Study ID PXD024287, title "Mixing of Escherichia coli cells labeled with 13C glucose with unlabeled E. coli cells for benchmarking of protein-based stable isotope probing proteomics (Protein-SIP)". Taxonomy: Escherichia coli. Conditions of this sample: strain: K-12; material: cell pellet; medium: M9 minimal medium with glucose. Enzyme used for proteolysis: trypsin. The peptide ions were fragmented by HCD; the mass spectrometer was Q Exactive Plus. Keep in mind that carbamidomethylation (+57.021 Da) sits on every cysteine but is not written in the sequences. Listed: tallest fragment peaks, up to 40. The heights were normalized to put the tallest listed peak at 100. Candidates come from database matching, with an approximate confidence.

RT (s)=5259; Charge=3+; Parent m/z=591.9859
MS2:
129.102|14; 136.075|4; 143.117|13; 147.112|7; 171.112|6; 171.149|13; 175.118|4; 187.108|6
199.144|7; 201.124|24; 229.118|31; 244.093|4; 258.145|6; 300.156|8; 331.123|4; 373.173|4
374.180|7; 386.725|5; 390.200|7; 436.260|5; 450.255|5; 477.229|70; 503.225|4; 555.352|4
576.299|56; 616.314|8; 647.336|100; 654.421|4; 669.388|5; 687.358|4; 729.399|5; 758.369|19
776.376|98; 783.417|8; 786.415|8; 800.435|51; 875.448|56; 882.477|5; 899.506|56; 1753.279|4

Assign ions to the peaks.
147.112 -> y1+ +K | 390.200 -> y3+ +NE | 477.229 -> y4+ +S | 576.299 -> y5+ +V | 647.336 -> y6+ +A | 776.376 -> y7+ +E | 875.448 -> y8+ +V | 374.180 -> b3+ +MNK | 503.225 -> b4+ +E | 616.314 -> b5+ +I | 729.399 -> b6+ +L | 800.435 -> b7+ +A | 899.506 -> b8+ +V | 450.255 -> b8++ | 129.102 -> y1-H2O+ | 258.145 -> y2-H2O+ | 373.173 -> y3-NH3+ | 758.369 -> y7-H2O+ | 783.417 -> b7-NH3+ | 882.477 -> b8-NH3+ | 143.117 -> internal-AV-CO | 171.112 -> internal-AV | 171.149 -> internal-VV-CO | 187.108 -> internal-VS | 199.144 -> internal-VV | 201.124 -> internal-VE-CO | 229.118 -> internal-VE | 244.093 -> internal-NE | 300.156 -> internal-VEA | 331.123 -> internal-SNE

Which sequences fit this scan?
MNKEILAVVEAVSNEK (confidence 0.99)

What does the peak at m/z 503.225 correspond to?
Peak m/z 503.225 -> b4+: the first 4 residues (MNKE), charge 1+.